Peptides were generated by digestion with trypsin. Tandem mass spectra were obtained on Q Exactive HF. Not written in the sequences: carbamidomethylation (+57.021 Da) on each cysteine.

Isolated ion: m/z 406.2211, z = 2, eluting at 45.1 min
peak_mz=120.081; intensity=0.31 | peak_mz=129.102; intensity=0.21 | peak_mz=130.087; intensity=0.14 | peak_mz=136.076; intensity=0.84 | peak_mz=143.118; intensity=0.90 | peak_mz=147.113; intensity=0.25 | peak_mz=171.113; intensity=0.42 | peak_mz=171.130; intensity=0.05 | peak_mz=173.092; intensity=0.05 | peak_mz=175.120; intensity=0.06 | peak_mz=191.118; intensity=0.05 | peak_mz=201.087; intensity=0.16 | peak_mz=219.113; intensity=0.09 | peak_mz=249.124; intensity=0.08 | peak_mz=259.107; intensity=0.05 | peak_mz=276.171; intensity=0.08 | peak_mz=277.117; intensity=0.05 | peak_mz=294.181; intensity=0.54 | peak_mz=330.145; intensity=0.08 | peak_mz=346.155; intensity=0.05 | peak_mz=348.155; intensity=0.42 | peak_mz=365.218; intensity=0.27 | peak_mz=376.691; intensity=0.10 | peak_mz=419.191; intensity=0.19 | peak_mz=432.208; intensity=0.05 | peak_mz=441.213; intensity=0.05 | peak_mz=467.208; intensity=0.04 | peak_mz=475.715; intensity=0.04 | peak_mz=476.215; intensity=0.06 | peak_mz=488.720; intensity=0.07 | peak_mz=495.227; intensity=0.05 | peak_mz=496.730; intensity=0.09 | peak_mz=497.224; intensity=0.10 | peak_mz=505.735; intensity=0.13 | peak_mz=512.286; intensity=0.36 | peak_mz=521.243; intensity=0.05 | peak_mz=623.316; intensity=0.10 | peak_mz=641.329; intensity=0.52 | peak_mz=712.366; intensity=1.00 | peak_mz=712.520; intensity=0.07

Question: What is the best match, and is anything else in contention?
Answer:
1) VAEFAFK (confidence 99%)

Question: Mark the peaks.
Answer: imm(F) (120.081), y1-H2O (129.102), y1-NH3 (130.087), a2 (143.118), y1 (147.113), b2 (171.113), int(AE-CO) (173.092), int(FA-CO) (191.118), int(AE) (201.087), int(FA) (219.113), int(EF-CO) (249.124), int(EF-H2O) (259.107), y2-H2O (276.171), int(EF) (277.117), y2 (294.181), int(AEF-H2O) (330.145), int(AEF) (348.155), y3 (365.218), int(AEFA) (419.191), int(EFAF) (495.227), y4 (512.286), y5-H2O (623.316), y5 (641.329), y6 (712.366)

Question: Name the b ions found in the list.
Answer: b2.

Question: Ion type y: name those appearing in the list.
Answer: y1, y2, y3, y4, y5 and y6.

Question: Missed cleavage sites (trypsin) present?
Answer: There are none.